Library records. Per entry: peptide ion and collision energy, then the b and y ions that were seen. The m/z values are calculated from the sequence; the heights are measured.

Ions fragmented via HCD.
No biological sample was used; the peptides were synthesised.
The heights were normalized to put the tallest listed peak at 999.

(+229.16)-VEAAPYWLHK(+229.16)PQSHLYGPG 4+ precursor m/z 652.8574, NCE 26
<peaks>
- 173.092	717 y2
- 230.114	525 y3
- 393.177	141 y4
- 529.318	121 b3
- 551.989	999 b10+++
- 583.653	91 y13+++
- 600.355	323 b4
- 648.851	242 b9++
- 656.864	141 y10++
- 670.358	121 y15+++
- 701.723	515 b14+++
- 725.394	414 y11++
- 739.418	596 b15+++
- 781.936	161 y12++
- 793.772	696 b16+++
- 812.779	424 b17+++
- 827.479	212 b10++
- 860.472	222 b6
- 874.975	121 y13++
- 955.463	252 y9
- 956.507	141 y14++
</peaks>

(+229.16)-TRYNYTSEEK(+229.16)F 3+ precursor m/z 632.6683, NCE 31
<peaks>
- 166.086	110 y1
- 244.163	170 b2++
- 325.695	40 b3++
- 331.218	50 b1
- 382.716	250 b4++
- 434.734	20 y5++
- 464.248	180 b5++
- 487.319	110 b2
- 514.772	430 b6++
- 523.344	799 y2
- 558.288	240 b7++
- 622.809	789 b8++
- 623.811	210 y8++
- 650.382	50 b3
- 652.387	909 y3
- 687.330	589 b9++
- 764.425	120 b4
- 781.429	450 y4
- 865.959	40 b10++
- 868.461	999 y5
- 927.489	50 b5
- 969.509	430 y6
- 1028.536	60 b6
- 1115.568	40 b7
- 1132.572	100 y7
- 1244.611	100 b8
- 1246.615	80 y8
- 1373.653	160 b9
</peaks>

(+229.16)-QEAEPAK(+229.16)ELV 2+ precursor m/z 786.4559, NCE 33
<peaks>
- 231.170	30 y2
- 358.229	430 b1
- 443.284	10 y6++
- 487.271	430 b2
- 558.308	250 b3
- 606.853	400 b7++
- 671.374	999 b8++
- 687.351	969 b4
- 717.471	120 y4
- 727.916	929 b9++
- 784.404	40 b5
- 788.508	40 y5
- 855.441	110 b6
- 885.561	839 y6
- 1014.603	140 y7
- 1085.640	210 y8
- 1214.683	220 y9
</peaks>

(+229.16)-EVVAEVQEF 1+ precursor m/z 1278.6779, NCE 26
<peaks>
- 359.213	90 b1
- 458.281	190 b2
- 557.350	380 b3
- 628.387	330 b4
- 757.429	839 b5
- 821.404	20 y7
- 856.498	999 b6
- 920.472	10 y8
- 984.556	579 b7
- 1113.599	719 b8
</peaks>

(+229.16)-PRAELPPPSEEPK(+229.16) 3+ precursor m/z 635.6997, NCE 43
<peaks>
- 237.168	60 y2++
- 242.166	100 b2++
- 277.684	40 b3++
- 342.206	749 b4++
- 376.276	270 y1
- 398.748	250 b5++
- 447.274	999 b6++
- 458.253	40 y6++
- 473.328	989 y2
- 483.324	30 b2
- 495.800	140 b7++
- 506.779	100 y7++
- 544.327	20 b8++
- 554.361	50 b3
- 587.843	10 b9++
- 602.371	70 y3
- 652.364	20 b10++
- 683.404	470 b4
- 731.414	50 y4
- 796.488	220 b5
- 818.446	90 y5
- 915.498	130 y6
- 1012.551	40 y7
</peaks>

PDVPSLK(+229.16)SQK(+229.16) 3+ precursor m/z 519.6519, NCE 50
<peaks>
- 213.087	999 b2
- 312.155	30 b3
- 376.276	150 y1
- 474.816	30 y4++
- 504.334	60 y2
- 531.358	20 y5++
- 574.874	40 y6++
- 591.366	160 y3
- 623.400	30 y7++
</peaks>

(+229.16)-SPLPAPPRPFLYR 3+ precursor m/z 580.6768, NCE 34
<peaks>
- 175.119	795 y1
- 317.202	612 b1
- 338.182	20 y2
- 414.255	31 b2
- 451.266	20 y3
- 474.774	41 y7++
- 523.321	560 b8++
- 527.339	999 b3
- 558.819	20 y9++
- 571.848	20 b9++
- 607.346	306 y10++
- 624.392	41 b4
- 645.382	102 b10++
- 663.888	41 y11++
- 695.429	846 b5
- 701.924	306 b11++
- 712.414	877 y12++
- 783.456	469 b12++
- 948.541	20 y7
</peaks>

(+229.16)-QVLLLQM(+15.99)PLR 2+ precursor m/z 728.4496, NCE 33
<peaks>
- 175.119	410 y1
- 358.229	999 b1
- 385.256	220 y3
- 457.297	559 b2
- 532.291	30 y4
- 570.381	470 b3
- 660.350	50 y5
- 683.465	609 b4
- 773.434	60 y6
- 796.549	330 b5
- 886.518	60 y7
- 924.608	270 b6
- 999.602	90 y8
- 1071.643	70 b7
- 1098.670	80 y9
- 1281.780	20 b9
</peaks>

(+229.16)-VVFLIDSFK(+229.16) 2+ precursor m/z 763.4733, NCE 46
<peaks>
- 329.239	999 b1
- 376.276	270 y1
- 428.307	679 b2
- 523.344	110 y2
- 575.375	539 b3
- 610.376	310 y3
- 688.460	200 b4
- 725.403	120 y4
- 801.544	30 b5
- 838.487	60 y5
- 916.570	70 b6
- 951.571	30 y6
- 1098.640	30 y7
- 1197.708	10 y8
</peaks>

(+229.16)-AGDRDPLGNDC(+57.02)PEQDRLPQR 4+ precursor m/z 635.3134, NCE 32
<peaks>
- 175.119	180 y1
- 301.207	10 b1
- 315.182	60 b4++
- 335.211	250 y5++
- 372.696	999 b5++
- 400.230	80 y3
- 456.754	140 y7++
- 473.256	90 b3
- 477.764	60 b7++
- 506.275	20 b8++
- 513.314	60 y4
- 563.296	40 b9++
- 569.802	60 y9++
- 598.957	40 y15+++
- 620.810	619 b10++
- 649.817	589 y10++
- 669.415	30 y5
- 675.980	90 b16+++
- 689.333	110 y17+++
- 700.825	220 b11++
- 707.331	30 y11++
- 713.674	60 b17+++
- 744.384	20 b5
- 746.025	10 b18+++
- 746.682	30 y19+++
- 764.352	40 y12++
- 788.711	230 b19+++
- 792.863	240 y13++
- 813.873	130 b13++
- 849.405	50 y14++
- 877.902	20 b14++
- 897.931	629 y15++
- 935.415	140 b15++
- 955.445	30 y16++
</peaks>

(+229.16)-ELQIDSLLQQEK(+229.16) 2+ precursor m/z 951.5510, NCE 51
<peaks>
- 359.213	999 b1
- 376.276	130 y1
- 472.297	410 b2
- 505.318	50 y2
- 600.355	390 b3
- 633.377	30 y3
- 713.440	60 b4
- 828.466	250 b5
- 915.498	70 b6
</peaks>